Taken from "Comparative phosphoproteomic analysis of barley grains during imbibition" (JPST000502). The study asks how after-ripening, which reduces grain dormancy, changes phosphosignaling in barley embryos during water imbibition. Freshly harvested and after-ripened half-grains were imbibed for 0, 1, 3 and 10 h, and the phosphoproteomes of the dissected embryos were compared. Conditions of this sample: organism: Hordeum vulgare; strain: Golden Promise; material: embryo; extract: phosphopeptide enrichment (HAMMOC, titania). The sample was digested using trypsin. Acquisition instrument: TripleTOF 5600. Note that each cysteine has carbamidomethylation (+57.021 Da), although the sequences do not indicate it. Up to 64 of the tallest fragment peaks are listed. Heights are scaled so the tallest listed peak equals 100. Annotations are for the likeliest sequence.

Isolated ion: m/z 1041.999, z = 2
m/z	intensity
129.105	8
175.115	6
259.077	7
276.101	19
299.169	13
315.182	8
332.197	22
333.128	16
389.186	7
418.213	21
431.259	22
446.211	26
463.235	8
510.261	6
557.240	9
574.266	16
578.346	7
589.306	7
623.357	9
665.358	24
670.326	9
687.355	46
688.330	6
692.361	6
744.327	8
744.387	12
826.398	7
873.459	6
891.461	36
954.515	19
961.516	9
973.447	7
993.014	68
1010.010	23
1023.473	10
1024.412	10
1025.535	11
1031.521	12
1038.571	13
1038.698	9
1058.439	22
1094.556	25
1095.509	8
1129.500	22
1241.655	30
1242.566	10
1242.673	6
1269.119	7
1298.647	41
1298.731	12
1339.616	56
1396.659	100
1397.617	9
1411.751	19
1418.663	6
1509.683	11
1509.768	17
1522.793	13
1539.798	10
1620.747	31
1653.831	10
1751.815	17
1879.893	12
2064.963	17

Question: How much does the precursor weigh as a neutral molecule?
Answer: 2081.983 Da; that is (m/z − 1.00728) times 2.

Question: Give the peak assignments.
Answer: b2-NH3 = 259.077; b2 = 276.101; y3 = 332.197; b3 = 333.128; a4 = 418.213; y4 = 431.259; b4 = 446.211; b5-NH3 = 557.240; b5 = 574.266; b6-CH4SO = 623.357; y6 = 665.358; y12 2+ = 670.326; b6 = 687.355; internal-PESFVQ = 688.330; b7 = 744.387; y8-H2O = 873.459; y8 = 891.461; b9 = 954.515; precursor-H3PO4 2+ = 993.014; precursor-CH4SO 2+ = 1010.010; b10 = 1025.535; y10-H3PO4 = 1031.521; y9 = 1058.439; b11-H3PO4 = 1094.556; y10 = 1129.500; y12-H3PO4 = 1241.655; y11 = 1242.566; y12 = 1339.616; y13 = 1396.659; y14-H3PO4 = 1411.751; b13 = 1418.663; y14 = 1509.768; y15-H3PO4 = 1539.798; y15-NH3 = 1620.747; b16-H3PO4 = 1653.831; b16 = 1751.815; b17 = 1879.893

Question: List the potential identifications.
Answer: M[Oxidation]QGIQLGPIAS[Phospho]PESFVQGK (0.99)

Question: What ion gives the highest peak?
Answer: Peak at m/z 1396.659, assigned y13: the last 13 residues (GPIASPESFVQGK), charge 1+.

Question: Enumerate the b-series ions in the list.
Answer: b2, b3, b4, b5, b6, b7, b9, b10, b13, b16 and b17.

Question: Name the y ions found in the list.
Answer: y3, y4, y6, y8, y9, y10, y11, y12, y13 and y14.